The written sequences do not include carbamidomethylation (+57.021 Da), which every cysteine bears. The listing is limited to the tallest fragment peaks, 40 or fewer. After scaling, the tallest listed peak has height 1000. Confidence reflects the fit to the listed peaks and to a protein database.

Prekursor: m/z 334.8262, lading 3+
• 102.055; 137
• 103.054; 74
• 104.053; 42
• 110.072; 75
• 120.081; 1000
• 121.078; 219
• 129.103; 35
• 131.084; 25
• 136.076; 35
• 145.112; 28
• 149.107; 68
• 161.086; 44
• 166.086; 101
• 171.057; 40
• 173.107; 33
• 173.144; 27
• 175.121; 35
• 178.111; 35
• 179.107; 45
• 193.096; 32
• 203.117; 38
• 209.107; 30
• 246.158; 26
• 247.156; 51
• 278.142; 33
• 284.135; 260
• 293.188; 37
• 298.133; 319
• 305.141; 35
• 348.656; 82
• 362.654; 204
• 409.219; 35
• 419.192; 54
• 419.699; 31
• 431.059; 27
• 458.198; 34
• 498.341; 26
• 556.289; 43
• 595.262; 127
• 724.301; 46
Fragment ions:
imm(E): 102.06
imm(H): 110.07
imm(F): 120.08
y1: 166.09
b5 2+: 298.13
b6 2+: 362.65
b7 2+: 419.19
b4: 458.20
b5: 595.26
b6: 724.30
Interpretation: DREGHELF, probability 90%
Modifications: none
Chemical formula: C43H63N13O15
Error: +0.1 ppm
Bonds covered: 4 of 7
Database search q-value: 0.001
Source protein: Photosystem II CP47 reaction center protein (psbB, Q6YXM8)
Species: Physcomitrium patens
Neutral mass: 1001.457 Da

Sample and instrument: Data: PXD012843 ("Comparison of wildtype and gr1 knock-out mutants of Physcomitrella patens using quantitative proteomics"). Sample source (organism): Physcomitrium patens. Experimental condition: material: protonema; treatment: low light; mixed genotypes: wild type background (plastid roGFP2 sensor line) and gr1 knockout. Proteins were proteolysed with trypsin. Acquisition: HCD on Q Exactive.